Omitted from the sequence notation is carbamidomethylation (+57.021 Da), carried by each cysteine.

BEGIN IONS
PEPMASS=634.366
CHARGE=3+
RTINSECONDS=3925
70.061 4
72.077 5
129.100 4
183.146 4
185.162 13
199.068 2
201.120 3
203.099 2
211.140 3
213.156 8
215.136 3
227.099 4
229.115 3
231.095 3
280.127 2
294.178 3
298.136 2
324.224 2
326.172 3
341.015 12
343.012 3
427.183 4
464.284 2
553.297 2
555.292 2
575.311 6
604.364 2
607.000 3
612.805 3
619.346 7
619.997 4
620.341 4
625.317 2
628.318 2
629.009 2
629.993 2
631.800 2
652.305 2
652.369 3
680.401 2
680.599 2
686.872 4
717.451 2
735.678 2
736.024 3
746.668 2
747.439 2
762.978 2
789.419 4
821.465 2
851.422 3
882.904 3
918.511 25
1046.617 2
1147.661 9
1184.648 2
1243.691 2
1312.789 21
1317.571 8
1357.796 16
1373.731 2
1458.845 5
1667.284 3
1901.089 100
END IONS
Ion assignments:
a2+	185.162
b2+	213.156
y5-NH3++	294.178
y8-H2O++	464.284
y5+	604.364
y6+	717.451
y9+	1046.617
y10+	1147.661
b11+	1184.648
y12+	1357.796
y13+	1458.845
parent+	1901.089
Proposed sequence: IVTETPITTDLLSEIKK 90%
Calculated mass: 1900.0769 Da
Cleavages seen: 7 of 16
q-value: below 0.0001
Protein match: Amino acid-binding ACT domain protein (CPM_0303, A0A1N5SS79)
Organism: Cuniculiplasma divulgatum
Observed mass: 1900.076 Da

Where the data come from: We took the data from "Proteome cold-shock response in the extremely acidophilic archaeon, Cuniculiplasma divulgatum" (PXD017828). Taxon: Cuniculiplasma divulgatum. Sample conditions: strain: S5 (JCM 30642T); material: cells; medium: modified DSMZ medium 88. The digestion used trypsin.